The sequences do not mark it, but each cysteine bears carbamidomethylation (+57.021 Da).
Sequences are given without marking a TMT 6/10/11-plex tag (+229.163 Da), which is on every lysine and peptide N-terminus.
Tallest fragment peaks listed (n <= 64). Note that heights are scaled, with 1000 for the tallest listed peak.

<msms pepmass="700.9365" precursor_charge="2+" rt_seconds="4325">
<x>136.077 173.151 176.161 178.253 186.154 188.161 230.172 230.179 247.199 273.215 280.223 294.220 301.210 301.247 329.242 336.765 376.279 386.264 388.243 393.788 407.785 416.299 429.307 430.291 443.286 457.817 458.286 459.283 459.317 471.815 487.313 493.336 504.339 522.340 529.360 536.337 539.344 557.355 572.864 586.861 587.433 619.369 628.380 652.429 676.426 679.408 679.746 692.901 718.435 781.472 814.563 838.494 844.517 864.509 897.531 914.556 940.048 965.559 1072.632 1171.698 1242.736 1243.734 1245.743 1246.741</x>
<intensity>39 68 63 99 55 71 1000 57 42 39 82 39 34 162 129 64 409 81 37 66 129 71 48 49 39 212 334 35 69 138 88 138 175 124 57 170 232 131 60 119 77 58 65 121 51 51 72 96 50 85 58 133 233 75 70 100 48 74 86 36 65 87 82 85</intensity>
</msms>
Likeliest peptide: VGTPVVDGAK (probable, 90%); else VEVPASNVK (outside chance, 5%)
More than one peptide fits the precursor and some of the fragments.
Modifications: only the fixed ones
Monoisotopic mass: 1399.8441 Da
Precursor mass error: +10.3 ppm
Explained intensity: 37%
Bonds covered: 7 of 9
Residues the ladder does not order: P4-V5, G8-A9
What each peak is (top candidate):
230.172: cleaved tag
376.279: y1
504.339: y3
301.247: a1
329.242: b1
914.556: y7
487.313: b3
1072.632: y9
386.264: b2
897.531: b7
459.317: a3
619.369: y4
718.435: y5
430.291: y2-NH3
429.307: y2-H2O

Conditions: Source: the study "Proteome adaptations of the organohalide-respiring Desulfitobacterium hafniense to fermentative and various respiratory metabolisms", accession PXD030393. The analysed material came from Desulfitobacterium hafniense DCB-2. The sample: strain: DCB-2; material: cells; extract: OFF-Gel peptide fraction; fraction: 07. Protease: trypsin. Fragmentation by HCD; spectra measured on Orbitrap Fusion Lumos.